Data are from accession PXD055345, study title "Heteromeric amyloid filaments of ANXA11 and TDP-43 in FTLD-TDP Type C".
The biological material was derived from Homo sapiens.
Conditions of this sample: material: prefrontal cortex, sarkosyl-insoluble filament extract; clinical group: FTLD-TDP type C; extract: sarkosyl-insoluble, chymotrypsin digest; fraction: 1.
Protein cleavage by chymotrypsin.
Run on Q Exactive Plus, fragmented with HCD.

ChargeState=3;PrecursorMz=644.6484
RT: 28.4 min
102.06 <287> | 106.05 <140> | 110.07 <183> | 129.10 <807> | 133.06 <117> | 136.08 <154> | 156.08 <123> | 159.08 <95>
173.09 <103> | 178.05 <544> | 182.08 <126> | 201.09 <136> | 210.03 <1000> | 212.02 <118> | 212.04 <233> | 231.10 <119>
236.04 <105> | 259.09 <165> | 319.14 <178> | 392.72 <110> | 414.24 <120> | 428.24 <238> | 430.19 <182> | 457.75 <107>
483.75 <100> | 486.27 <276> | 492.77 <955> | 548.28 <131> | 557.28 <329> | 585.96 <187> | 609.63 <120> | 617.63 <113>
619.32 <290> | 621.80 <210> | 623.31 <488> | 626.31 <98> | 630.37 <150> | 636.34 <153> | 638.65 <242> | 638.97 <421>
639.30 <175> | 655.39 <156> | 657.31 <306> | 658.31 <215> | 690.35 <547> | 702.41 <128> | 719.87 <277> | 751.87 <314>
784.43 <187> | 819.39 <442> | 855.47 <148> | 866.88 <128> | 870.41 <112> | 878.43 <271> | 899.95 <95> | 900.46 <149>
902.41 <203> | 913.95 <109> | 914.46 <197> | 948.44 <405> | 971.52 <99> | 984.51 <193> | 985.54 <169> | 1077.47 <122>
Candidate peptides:
1) KRQLEEAEEEATRANAS, probability 99%
Molecular formula: C77H130N26O32 | Calculated monoisotopic mass: 1930.9344 Da | Mass error: -5.7 ppm | Cleavages seen: 9 of 16 | Taxon: Homo sapiens | Measured neutral mass: 1930.923 Da | Termini: one end was not made by the enzyme | Order not fixed by the main ion series: K1-E5, T12-N15
Assignments: 106.05: y1 +S | 619.32: y6 | 690.35: y7 +A | 819.39: y8 +E | 948.44: y9 +E | 1077.47: y10 +E | 655.39: b5 | 784.43: b6 +E | 392.72: b6²⁺ | 855.47: b7 +A | 428.24: b7²⁺ | 984.51: b8 +E | 557.28: b9²⁺ +E | 621.80: b10²⁺ +E | 657.31: b11²⁺ +A | 878.43: b15²⁺ | 913.95: b16²⁺ +A | 159.08: y2-H2O | 483.75: b8-H2O²⁺ | 548.28: b9-H2O²⁺ | 638.65: prec-H2O³⁺ | 638.97: prec-NH3³⁺ | 102.06: E immonium